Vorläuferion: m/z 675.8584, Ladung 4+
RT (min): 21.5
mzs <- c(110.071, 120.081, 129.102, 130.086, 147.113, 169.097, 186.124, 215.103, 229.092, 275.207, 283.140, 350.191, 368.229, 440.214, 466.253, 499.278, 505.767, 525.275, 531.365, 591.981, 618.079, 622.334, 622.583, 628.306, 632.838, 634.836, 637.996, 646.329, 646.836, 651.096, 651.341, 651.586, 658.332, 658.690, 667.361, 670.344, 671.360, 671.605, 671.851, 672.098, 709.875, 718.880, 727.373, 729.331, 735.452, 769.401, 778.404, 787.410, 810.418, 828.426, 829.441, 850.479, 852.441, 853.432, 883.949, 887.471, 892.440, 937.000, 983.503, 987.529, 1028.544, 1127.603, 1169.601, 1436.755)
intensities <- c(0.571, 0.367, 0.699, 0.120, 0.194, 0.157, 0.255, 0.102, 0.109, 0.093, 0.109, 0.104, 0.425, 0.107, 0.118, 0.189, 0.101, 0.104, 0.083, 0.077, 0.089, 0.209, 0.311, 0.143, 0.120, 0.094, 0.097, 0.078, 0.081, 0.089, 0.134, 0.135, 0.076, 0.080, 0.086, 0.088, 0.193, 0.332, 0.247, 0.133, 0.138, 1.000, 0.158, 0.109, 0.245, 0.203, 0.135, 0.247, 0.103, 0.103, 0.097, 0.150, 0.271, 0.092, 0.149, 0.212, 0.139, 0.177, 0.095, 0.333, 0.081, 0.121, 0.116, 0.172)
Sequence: VDGKNNVTVTVHPAVGDFDGFQKKK
Estimated confidence: secure, 99%
Next best: none found
Elemental formula: C120H190N34O37
Monoisotopic mass: 2699.4031 Da
Share of listed intensity explained: 83%
Cleavages seen: 17 of 24
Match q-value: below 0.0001
Neutral mass: 2699.404 Da
Stretches of unproven order: G3-N6, P13-A14, G16-D17, G20-F21, Q22-K23
Labelled peaks:
- 718.880: y13 2+
- 129.102: y1-H2O
- 110.071: immonium H
- 368.229: y6 2+
- 120.081: immonium F
- 987.529: y18 2+
- 671.605: parent-NH3 4+
- 622.583: y23 4+ iso1
- 852.441: b17 2+
- 186.124: int. GK
- 787.410: y14 2+
- 671.851: parent-NH3 4+ iso1
- 735.452: y6
- 887.471: y16 2+
- 622.334: y23 4+
- 147.113: y1
- 671.360: parent-H2O 4+
- 499.278: y8 2+
- 937.000: y17 2+
- 1436.755: y13
- 727.373: b7
- 169.097: int. PA
- 850.479: y7
- 628.306: b6
- 709.875: y13-H2O 2+
- 778.404: y14-H2O 2+
- 672.098: parent-NH3 4+ iso2
- 1127.603: b11
- 632.838: b12 2+
- 130.086: y1-NH3
- 1169.601: y10
- 229.092: int. NN
- 440.214: int. PAVGD
- 525.275: y14 3+
- 828.426: b8
- 810.418: b8-H2O
- 215.103: b2
- 505.767: b10-H2O 2+
- 829.441: y23 3+
- 634.836: y11 2+
- 275.207: y2
- 651.096: y24 4+
- 531.365: y4
- 1028.544: b10
- 658.690: y18 3+
- 591.981: y16 3+

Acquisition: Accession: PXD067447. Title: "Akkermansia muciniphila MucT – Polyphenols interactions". Sampled organism(s): Akkermansia muciniphila ATCC BAA-835. Conditions of this sample: strain: MucT (ATCC BAA-835); material: cells; medium: basal medium; treatment: vehicle control; time: 12 h. The digesting enzyme was trypsin. The measurements used Orbitrap Exploris 480 as the mass spectrometer and HCD for fragmentation.